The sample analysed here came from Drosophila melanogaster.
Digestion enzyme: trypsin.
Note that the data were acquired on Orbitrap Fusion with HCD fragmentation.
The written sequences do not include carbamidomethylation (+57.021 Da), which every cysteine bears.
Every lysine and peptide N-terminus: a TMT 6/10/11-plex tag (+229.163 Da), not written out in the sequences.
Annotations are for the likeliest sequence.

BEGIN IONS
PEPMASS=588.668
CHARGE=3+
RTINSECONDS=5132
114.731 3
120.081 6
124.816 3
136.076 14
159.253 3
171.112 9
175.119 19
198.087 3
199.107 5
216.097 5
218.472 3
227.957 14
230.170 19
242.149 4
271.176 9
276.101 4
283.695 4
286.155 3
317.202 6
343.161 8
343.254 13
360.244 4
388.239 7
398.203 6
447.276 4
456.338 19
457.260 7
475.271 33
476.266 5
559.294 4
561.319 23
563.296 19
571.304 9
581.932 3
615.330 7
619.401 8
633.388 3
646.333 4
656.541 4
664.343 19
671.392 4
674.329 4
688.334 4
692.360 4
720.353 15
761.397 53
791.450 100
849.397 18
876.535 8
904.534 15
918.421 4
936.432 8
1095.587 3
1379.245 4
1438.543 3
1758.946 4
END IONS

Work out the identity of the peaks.
Y immonium (136.076), int PT-CO (171.112), y1 (175.119), int PT (199.107), cleaved tag (230.170), y2-NH3 (271.176), int SGM (276.101), int PTSG (343.161), b1 (343.254), b2 (456.338), y4 (476.266), y5 (563.296), b3 (619.401), y6-H2O (646.333), y6 (664.343), y7 (761.397), b5 (791.450), a6 (876.535), b6 (904.534)

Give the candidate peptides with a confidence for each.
{"LLYGDLVPTSGMIR": 0.99}

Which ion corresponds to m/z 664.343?
Ion: y6. m/z: 664.343. Corresponds to the last 6 residues (TSGMIR), charge 1+.